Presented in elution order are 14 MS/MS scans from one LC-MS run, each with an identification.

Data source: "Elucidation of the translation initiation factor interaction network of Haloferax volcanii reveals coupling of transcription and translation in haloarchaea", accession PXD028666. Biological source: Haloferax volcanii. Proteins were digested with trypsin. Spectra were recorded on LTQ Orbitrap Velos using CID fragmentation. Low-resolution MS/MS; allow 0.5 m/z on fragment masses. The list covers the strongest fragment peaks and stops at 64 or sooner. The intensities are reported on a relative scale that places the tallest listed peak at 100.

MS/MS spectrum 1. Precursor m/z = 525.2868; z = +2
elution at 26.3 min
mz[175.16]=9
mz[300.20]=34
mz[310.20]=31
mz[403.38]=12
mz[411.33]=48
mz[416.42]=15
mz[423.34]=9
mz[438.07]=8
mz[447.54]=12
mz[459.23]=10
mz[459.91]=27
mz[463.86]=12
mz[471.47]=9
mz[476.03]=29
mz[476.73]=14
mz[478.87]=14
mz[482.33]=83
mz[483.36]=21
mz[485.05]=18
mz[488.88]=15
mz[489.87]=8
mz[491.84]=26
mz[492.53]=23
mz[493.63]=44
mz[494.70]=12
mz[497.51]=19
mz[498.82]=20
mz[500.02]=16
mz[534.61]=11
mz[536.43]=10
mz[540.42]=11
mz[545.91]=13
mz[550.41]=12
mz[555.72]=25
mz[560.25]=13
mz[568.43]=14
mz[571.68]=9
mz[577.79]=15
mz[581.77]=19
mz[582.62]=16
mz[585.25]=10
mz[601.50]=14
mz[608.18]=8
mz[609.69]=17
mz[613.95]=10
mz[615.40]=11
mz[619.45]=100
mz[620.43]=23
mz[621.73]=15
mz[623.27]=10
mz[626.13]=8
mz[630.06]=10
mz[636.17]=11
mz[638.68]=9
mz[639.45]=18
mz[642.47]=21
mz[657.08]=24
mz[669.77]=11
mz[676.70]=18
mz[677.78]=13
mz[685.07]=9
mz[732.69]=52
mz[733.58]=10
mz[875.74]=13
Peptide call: MSVLHAHVR
Match probability: 0.99
Not ruled out: nothing close
Fragment assignments: y1 175.16; b3-H2O 300.20; y5 2+ 310.20; y3 411.33; y7 2+ 416.42; y8 2+ 459.91; y4 482.33; y4 iso1 483.36; b5-H2O 550.41; b5 568.43; y5 619.45; y5 iso1 620.43; b6 639.45; y6 732.69; y6 iso1 733.58

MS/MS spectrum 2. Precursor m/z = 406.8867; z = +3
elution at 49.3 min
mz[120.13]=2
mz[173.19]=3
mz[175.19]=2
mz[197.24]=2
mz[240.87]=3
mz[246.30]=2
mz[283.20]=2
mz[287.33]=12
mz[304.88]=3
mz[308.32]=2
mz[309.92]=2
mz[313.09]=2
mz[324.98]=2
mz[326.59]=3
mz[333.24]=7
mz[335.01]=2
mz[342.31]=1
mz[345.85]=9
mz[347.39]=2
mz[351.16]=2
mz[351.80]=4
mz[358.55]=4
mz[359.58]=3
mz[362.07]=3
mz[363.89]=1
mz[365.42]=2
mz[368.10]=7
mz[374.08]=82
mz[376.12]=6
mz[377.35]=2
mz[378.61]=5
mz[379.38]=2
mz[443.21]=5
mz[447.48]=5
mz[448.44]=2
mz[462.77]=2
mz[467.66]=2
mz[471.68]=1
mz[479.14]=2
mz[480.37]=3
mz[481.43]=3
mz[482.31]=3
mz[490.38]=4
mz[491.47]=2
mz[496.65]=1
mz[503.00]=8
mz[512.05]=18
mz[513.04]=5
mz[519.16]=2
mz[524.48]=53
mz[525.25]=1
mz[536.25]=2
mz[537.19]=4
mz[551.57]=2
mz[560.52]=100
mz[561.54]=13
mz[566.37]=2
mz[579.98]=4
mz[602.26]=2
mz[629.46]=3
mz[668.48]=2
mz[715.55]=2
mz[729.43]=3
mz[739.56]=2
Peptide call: VPELGDKFASR
Match probability: 0.99
Not ruled out: nothing close
Fragment assignments: y5 2+ 304.88; y3 333.24; y10 3+ 374.08; y8 2+ 447.48; y4 480.37; y9 2+ 512.05; y10 2+ 560.52

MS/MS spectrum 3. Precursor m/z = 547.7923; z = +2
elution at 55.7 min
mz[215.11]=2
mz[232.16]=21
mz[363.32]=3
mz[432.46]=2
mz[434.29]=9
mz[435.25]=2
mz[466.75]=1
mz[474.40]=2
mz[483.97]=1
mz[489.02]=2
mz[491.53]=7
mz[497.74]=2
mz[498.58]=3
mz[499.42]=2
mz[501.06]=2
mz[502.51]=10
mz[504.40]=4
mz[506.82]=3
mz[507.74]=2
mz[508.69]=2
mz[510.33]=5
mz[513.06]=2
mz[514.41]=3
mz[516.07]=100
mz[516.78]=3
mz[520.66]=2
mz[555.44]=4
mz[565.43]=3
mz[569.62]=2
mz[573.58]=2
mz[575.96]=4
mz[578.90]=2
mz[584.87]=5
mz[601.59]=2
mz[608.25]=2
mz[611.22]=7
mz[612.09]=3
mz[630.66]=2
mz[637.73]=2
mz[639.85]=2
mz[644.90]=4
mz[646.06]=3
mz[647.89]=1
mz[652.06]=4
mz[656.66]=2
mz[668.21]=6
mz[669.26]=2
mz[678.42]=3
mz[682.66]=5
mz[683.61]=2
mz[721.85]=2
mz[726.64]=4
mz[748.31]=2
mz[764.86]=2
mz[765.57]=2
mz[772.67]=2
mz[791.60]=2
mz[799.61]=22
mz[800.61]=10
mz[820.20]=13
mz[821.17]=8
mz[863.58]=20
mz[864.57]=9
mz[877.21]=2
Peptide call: M[Oxidation]RLLAFDGR
Match probability: 0.90
Not ruled out: nothing close
Fragment assignments: y2-NH3 215.11; y2 232.16; y5 565.43; y6 678.42; b7 863.58; b7 iso1 864.57

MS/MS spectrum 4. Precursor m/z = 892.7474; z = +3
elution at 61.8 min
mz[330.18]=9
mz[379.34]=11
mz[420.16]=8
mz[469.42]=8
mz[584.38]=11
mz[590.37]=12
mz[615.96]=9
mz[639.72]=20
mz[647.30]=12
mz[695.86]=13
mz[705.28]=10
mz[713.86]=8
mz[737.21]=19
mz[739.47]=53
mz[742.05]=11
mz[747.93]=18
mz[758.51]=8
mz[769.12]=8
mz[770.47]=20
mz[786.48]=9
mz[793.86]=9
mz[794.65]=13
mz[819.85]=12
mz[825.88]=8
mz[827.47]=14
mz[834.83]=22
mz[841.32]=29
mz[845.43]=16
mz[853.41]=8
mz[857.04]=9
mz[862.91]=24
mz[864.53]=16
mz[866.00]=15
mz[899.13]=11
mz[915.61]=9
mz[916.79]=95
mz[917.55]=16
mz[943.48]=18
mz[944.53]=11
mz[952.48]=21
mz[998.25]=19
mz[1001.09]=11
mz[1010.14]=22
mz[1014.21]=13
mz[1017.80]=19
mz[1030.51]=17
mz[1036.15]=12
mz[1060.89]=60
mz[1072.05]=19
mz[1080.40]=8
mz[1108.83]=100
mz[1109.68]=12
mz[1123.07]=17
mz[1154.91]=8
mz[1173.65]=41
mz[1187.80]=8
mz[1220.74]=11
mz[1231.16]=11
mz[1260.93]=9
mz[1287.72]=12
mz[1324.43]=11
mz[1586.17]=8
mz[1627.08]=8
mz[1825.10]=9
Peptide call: TDDEPTDAPEQSPLEHQEAPTGLAK
Match probability: 0.90
Not ruled out: nothing close
Fragment assignments: y12 2+ 647.30; y13 2+ 695.86; y14 2+ or y21 3+ 739.47; y8 786.48; y15-H2O 2+ 794.65; b8 845.43; y17 2+ 916.79; y18 2+ 952.48; y21 2+ 1108.83

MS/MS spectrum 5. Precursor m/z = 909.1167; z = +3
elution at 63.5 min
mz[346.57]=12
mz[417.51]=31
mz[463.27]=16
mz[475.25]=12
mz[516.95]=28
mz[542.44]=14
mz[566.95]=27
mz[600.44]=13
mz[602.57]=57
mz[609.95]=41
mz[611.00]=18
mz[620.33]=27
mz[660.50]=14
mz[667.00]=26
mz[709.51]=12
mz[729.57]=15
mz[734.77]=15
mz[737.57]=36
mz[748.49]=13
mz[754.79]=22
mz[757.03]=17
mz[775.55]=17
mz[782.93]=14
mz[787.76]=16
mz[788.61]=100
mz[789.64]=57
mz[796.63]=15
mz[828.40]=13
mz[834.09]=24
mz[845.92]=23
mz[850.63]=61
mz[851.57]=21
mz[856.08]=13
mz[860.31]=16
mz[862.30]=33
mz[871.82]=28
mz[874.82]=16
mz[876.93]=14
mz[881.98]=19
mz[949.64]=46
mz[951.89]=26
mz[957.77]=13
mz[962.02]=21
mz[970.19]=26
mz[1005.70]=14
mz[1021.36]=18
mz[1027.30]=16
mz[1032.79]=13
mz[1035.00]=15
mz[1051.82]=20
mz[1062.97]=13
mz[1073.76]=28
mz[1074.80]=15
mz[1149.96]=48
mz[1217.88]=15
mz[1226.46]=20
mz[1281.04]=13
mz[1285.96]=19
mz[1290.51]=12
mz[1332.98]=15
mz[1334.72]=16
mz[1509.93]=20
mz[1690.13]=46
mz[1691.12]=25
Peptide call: RQHDTVIVTVEDDGSGIDADAVREK
Match probability: 0.90
Not ruled out: nothing close
Fragment assignments: y12-H2O 2+ 600.44; y5 602.57; y13 2+ 667.00; b6 737.57; y7 788.61; y7 iso1 789.64; b7 850.63; b7 iso1 851.57; b8 949.64; b9-H2O 1032.79; b20 2+ 1062.97; y10 1073.76; y10 iso1 1074.80; b10 1149.96; y12 1217.88; b24 2+ 1290.51

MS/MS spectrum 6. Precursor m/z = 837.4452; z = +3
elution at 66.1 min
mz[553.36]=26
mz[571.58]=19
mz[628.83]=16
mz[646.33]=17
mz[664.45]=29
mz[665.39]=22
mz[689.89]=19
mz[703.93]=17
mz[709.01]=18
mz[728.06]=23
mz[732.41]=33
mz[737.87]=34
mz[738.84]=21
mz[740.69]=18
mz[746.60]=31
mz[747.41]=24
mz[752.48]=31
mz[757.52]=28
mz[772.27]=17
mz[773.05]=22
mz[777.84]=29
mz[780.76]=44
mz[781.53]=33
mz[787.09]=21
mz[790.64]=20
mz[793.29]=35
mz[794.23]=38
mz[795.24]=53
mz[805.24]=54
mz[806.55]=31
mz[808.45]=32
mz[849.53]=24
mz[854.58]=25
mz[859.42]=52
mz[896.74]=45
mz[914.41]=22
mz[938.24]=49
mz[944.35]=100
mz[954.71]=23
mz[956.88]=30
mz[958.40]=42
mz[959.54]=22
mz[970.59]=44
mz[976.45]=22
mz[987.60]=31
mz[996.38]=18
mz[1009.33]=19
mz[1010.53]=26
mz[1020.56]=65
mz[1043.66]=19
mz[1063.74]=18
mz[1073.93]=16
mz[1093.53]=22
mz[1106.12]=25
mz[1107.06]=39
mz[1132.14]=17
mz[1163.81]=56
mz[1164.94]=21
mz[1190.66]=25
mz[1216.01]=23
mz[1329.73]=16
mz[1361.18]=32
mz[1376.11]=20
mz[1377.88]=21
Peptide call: EGLTAVISVKHPDPQFEGQTKTK
Match probability: 0.90
Not ruled out: nothing close
Fragment assignments: b6-H2O 553.36; y20 3+ 737.87; b15 2+ 787.09; y16 2+ 914.41; y8 938.24; y17 2+ 970.59; y20 2+ 1106.12; b21 2+ 1132.14; y10 1163.81; y10 iso1 1164.94; b13-H2O 1329.73

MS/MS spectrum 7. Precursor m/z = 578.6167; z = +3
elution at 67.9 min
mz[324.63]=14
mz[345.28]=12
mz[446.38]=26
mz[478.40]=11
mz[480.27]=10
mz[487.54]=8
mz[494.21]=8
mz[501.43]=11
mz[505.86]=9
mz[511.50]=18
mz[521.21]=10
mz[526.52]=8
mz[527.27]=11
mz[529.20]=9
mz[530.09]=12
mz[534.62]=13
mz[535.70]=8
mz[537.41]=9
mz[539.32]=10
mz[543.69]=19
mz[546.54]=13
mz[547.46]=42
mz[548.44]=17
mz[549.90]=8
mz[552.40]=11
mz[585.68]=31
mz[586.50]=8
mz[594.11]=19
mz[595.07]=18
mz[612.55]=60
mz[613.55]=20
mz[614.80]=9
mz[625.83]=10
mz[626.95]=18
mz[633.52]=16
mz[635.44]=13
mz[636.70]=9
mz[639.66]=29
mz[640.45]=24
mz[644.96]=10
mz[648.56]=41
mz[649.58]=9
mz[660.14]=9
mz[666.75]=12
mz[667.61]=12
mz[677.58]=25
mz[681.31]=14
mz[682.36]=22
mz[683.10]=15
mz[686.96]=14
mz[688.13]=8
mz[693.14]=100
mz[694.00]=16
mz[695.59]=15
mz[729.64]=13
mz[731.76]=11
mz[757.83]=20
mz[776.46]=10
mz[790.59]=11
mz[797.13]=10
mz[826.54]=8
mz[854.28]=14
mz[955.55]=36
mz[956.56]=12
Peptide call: EFTDHVDEITTTAVR
Match probability: 0.99
Not ruled out: nothing close
Fragment assignments: y3 345.28; y4 446.38; b8 2+ 487.54; y9-H2O 2+ 494.21; y5 547.46; y5 iso1 548.44; b10-H2O 2+ 585.68; y11-H2O 2+ or b5-H2O 612.55; b11 2+ 644.96; y6 648.56; y6 iso1 649.58; b12 2+ 695.59

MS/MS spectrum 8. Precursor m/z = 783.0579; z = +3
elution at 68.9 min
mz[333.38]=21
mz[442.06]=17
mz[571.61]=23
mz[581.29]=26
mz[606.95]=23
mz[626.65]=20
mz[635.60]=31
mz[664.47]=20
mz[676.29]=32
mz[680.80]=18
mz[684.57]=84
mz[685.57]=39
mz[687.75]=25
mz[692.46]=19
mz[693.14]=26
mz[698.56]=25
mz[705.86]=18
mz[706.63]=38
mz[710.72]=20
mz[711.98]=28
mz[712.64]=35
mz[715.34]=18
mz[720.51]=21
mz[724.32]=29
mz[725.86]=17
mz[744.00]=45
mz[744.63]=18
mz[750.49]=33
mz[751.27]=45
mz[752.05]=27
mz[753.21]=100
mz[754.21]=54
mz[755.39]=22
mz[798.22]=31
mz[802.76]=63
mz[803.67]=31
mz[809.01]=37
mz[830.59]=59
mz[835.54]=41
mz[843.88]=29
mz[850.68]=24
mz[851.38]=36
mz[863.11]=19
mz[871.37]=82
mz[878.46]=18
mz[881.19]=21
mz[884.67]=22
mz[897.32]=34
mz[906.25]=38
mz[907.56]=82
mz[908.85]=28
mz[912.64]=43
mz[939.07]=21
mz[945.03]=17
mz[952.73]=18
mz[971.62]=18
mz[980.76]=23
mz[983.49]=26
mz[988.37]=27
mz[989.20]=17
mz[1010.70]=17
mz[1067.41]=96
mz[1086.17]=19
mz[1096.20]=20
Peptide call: TLGTYAHVHPESGAFDRFVSR
Match probability: 0.99
Not ruled out: nothing close
Fragment assignments: y10 2+ 571.61; y15 3+ 581.29; y11 2+ 635.60; y5 664.47; b13 2+ 676.29; y12 2+ 684.57; y13 2+ 753.21; y14 2+ 802.76; y15 2+ 871.37; y16 2+ 906.25; y17 2+ 988.37; y19 2+ 1067.41

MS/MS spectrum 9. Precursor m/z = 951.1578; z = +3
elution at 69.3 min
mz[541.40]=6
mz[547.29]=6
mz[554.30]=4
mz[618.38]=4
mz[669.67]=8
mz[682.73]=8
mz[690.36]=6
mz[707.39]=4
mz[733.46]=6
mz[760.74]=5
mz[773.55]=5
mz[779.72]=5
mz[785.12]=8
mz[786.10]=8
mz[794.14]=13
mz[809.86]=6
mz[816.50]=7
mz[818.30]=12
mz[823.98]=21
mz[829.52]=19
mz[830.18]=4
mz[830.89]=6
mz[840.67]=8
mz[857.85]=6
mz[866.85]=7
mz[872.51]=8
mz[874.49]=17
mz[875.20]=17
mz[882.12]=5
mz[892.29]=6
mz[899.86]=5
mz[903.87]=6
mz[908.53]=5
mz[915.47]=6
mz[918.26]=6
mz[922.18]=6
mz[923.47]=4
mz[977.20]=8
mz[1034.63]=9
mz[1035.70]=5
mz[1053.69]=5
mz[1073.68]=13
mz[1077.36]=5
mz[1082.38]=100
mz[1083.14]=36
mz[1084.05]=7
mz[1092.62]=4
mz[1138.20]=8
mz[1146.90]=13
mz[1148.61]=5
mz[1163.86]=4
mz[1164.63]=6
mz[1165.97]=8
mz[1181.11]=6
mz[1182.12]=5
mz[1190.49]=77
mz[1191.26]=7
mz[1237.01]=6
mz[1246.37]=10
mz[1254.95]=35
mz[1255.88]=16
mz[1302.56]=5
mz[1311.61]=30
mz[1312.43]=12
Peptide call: MVIESEPIGIVKMSNETGYPHHKVR
Match probability: 0.90
Not ruled out: nothing close
Fragment assignments: y11 2+ 669.67; y6 773.55; y21 3+ 794.14; y23 3+ 874.49; y17 2+ 977.20; y19 2+ 1082.38; y20 2+ 1146.90; y21 2+ 1190.49; y22 2+ 1254.95; y23 2+ 1311.61

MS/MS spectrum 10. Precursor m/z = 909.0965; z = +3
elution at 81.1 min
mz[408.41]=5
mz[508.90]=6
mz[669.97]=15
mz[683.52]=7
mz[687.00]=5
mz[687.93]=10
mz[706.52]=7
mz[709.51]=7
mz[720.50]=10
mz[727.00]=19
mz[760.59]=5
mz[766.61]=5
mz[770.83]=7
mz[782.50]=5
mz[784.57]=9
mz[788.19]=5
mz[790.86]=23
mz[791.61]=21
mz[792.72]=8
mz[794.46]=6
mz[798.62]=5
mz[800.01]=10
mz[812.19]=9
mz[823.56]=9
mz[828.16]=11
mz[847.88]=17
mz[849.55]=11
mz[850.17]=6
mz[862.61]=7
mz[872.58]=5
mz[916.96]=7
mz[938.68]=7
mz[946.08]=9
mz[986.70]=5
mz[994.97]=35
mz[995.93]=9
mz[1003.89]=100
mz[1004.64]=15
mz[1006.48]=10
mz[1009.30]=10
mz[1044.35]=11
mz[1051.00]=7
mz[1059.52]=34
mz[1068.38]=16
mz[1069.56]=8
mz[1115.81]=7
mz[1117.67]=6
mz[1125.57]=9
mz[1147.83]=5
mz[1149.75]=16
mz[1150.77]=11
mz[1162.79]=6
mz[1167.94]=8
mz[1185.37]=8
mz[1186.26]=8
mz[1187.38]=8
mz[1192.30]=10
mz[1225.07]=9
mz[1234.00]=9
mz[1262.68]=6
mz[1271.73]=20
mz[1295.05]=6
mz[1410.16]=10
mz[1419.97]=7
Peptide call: ALGDAYEPLVDEYGTDAAREERER
Match probability: 0.90
Not ruled out: nothing close
Fragment assignments: y8 2+ 508.90; b7 720.50; y12 2+ 727.00; y13-H2O 2+ 782.50; y22 3+ 847.88; y16-H2O 2+ 946.08; y17-NH3 2+ or y17-H2O 2+ 994.97; y17 2+ 1003.89; y18 2+ 1068.38; y19 2+ 1149.75; y20 2+ 1185.37

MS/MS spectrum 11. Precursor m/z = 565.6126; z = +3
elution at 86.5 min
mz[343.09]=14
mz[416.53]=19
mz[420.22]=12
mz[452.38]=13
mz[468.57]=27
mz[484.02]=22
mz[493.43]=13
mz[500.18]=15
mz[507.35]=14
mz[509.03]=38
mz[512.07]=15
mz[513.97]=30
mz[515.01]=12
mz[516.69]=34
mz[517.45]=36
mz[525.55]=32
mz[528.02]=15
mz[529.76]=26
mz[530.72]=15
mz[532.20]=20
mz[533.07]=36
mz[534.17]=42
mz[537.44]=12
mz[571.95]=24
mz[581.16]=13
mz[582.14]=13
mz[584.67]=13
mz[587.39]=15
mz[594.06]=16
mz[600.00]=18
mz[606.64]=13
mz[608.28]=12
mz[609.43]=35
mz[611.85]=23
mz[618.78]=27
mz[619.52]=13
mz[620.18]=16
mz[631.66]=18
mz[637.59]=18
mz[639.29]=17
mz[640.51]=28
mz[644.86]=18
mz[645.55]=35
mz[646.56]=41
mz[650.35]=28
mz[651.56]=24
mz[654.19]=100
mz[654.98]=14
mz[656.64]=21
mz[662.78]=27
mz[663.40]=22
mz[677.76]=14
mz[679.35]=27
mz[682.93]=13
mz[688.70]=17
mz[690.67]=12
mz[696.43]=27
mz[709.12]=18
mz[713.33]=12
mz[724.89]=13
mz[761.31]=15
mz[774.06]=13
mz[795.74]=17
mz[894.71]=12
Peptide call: EAGLSDVETFETIQR
Match probability: 0.99
Not ruled out: nothing close
Fragment assignments: y4 517.45; b10 2+ 525.55; y10 2+ 619.52; b12 2+ 640.51; y5 646.56; y11 2+ 662.78

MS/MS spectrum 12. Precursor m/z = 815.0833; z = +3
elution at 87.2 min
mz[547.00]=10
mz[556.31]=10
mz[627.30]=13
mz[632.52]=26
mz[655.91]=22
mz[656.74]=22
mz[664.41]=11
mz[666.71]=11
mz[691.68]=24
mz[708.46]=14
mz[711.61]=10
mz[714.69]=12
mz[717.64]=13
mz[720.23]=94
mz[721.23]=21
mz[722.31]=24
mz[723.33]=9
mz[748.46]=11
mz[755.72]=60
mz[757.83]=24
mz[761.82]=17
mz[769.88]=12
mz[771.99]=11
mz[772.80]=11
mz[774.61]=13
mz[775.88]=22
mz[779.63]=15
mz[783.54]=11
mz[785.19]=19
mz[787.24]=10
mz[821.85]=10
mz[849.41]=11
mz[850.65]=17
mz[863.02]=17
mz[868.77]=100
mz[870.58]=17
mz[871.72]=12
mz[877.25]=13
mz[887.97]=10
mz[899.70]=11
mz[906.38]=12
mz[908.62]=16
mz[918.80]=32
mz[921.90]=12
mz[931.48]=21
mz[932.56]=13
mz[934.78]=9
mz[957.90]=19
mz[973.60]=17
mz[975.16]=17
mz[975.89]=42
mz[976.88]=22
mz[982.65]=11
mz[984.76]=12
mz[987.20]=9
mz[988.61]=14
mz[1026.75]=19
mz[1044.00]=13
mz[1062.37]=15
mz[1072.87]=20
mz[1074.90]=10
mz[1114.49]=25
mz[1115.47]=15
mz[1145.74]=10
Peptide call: TDNYDVIIAGAGPAGGQAARDLAAR
Match probability: 0.90
Not ruled out: nothing close
Fragment assignments: y13 2+ 627.30; y14 2+ 655.91; y15 2+ 691.68; b15 2+ or b6 708.46; y16 2+ 720.23; y17 2+ 755.72; y19 2+ 868.77; y21 2+ 975.89; b10 1062.37

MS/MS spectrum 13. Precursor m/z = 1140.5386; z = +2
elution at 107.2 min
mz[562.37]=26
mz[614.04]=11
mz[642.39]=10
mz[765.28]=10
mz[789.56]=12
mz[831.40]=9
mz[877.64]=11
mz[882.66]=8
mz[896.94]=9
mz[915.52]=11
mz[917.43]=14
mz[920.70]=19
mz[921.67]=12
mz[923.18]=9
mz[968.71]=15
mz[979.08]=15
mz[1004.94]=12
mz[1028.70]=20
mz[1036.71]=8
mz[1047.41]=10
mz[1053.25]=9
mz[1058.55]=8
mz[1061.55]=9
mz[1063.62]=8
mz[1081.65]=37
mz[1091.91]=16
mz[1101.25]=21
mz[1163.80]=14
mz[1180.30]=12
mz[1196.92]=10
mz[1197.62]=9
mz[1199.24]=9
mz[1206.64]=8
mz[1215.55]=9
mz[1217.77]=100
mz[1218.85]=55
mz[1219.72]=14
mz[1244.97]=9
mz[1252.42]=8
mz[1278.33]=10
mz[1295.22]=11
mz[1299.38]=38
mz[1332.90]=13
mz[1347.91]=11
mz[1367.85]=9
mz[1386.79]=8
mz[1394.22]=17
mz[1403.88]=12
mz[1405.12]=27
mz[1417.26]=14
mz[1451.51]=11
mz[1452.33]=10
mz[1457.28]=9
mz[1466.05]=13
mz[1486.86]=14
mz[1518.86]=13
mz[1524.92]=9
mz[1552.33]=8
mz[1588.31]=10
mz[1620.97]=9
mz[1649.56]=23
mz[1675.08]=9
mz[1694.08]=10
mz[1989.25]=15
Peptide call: VSDLFVTDGEPAEMTVADEVR
Match probability: 0.90
Not ruled out: nothing close
Fragment assignments: b5 562.37; y7 789.56; b8 877.64; y8 920.70; y8 iso1 921.67; b10 1063.62; y11 1217.77; y11 iso1 1218.85; y13-NH3 1386.79; y13 1403.88; y14 1518.86

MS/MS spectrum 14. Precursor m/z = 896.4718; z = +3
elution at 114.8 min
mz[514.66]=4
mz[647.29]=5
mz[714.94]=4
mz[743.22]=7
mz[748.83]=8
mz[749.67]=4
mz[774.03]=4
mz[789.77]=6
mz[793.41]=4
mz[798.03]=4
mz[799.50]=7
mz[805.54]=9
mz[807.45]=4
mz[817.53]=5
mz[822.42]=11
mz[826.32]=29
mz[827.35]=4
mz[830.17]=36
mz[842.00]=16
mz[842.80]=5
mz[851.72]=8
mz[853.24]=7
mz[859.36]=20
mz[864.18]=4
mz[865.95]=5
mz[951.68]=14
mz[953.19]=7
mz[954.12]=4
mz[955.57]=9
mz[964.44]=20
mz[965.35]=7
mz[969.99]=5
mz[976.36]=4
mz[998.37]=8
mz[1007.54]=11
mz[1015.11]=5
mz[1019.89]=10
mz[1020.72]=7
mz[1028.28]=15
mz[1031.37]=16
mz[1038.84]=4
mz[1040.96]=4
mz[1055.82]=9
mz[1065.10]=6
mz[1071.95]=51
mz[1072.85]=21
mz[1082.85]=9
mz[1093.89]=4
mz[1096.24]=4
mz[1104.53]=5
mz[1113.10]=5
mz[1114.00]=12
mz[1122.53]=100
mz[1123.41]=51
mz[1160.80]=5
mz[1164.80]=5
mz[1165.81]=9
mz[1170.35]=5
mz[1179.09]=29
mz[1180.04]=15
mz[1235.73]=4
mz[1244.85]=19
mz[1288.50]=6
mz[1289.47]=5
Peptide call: LSMITSQYLGETAKNVEKTFEVAK
Match probability: 0.90
Not ruled out: nothing close
Fragment assignments: y7-NH3 805.54; y7 822.42; y15 2+ 826.32; y22 3+ 830.17; y8 951.68; y17 2+ 964.44; y18 2+ 1028.28; y19 2+ 1071.95; y20 2+ 1122.53; y10 1164.80; y21 2+ 1179.09